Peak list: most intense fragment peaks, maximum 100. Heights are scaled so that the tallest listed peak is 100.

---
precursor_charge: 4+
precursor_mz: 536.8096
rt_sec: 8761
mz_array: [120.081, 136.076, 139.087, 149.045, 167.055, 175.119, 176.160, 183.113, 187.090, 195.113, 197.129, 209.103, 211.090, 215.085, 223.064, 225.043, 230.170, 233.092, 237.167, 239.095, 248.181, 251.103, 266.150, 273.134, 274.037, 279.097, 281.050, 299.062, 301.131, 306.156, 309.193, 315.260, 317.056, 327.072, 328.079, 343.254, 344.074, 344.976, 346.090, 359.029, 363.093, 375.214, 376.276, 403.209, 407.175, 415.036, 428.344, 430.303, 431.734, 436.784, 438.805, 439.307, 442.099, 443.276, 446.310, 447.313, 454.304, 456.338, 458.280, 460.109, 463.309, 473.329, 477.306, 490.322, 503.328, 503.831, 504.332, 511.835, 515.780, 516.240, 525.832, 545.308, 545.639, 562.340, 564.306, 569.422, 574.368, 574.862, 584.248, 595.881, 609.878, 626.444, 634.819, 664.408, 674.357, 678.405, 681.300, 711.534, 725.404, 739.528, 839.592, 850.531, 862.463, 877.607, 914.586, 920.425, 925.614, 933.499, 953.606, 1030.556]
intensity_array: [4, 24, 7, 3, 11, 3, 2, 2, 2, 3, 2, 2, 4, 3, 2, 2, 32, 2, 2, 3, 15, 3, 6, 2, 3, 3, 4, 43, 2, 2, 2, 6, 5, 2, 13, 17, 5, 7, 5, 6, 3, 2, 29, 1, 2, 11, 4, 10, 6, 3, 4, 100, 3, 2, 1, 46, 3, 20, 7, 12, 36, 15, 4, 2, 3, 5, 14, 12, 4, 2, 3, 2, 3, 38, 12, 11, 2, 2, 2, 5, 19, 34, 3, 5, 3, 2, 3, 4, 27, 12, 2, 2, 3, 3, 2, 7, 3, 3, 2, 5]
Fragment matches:
136.076 → immonium Y
230.170 → cleaved tag
266.150 → int PPA
306.156 → int PAH
315.260 → a1
343.254 → b1
376.276 → y1
403.209 → int PPAH
428.344 → a2
431.734 → y5^2
447.313 → y2
456.338 → b2
515.780 → y7^2
545.308 → y3-NH3
562.340 → y3
564.306 → y8^2
569.422 → b3
584.248 → int PAHYD
626.444 → b4
681.300 → int PPAHYD
711.534 → a5
725.404 → y4
739.528 → b5
862.463 → y5
933.499 → y6
953.606 → b7-CH4SO
1030.556 → y7
Candidate peptides: {"[+229.1629]-LILGLM[+15.9949]MPPAHYDAK[+229.1629]": "possible", "[+229.1629]-LILGLMM[+15.9949]PPAHYDAK[+229.1629]": "possible"}
The peaks do not settle the modification site.
Species: Homo sapiens

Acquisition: Sample origin: Homo sapiens. Recorded for this sample: material: lung tissue; clinical group: never-smoker lung adenocarcinoma without EGFR or ALK alteration; extract: tryptic peptides, high-pH reversed-phase fraction, global proteome; fraction: 9. The proteins had been digested by trypsin. Recorded with HCD fragmentation (instrument: Q Exactive).